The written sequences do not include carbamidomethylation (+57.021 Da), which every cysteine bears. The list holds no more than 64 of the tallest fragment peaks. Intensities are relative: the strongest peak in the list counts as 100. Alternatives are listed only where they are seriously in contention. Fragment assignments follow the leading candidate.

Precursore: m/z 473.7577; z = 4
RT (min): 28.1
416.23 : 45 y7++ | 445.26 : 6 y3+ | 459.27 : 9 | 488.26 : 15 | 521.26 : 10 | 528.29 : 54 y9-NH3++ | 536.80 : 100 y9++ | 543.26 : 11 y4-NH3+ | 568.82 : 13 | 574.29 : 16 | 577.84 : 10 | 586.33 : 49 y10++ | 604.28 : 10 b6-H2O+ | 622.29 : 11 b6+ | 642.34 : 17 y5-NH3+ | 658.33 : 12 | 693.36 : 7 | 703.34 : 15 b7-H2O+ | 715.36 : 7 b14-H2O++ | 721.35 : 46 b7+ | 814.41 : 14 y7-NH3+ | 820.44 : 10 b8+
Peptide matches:
- FSKDGSVVQLTAVDNRR: highly likely
Formula: C80H134N26O27; Calculated mass: 1890.9912 Da; Matched intensity: 81%; Backbone bonds with an ion: 5 of 16; Order taken from the database: F1-S6, Q9-L10, T11-D14, N15-R17

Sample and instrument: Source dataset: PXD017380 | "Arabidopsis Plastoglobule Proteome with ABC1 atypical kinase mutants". Sample origin: Arabidopsis thaliana. Sample conditions: strain: Col-0; time: 2.5 weeks growth; medium: soil, 16 hour photoperiod. Digestion enzyme: trypsin. The mass spectrometer used for acquisition was Q Exactive.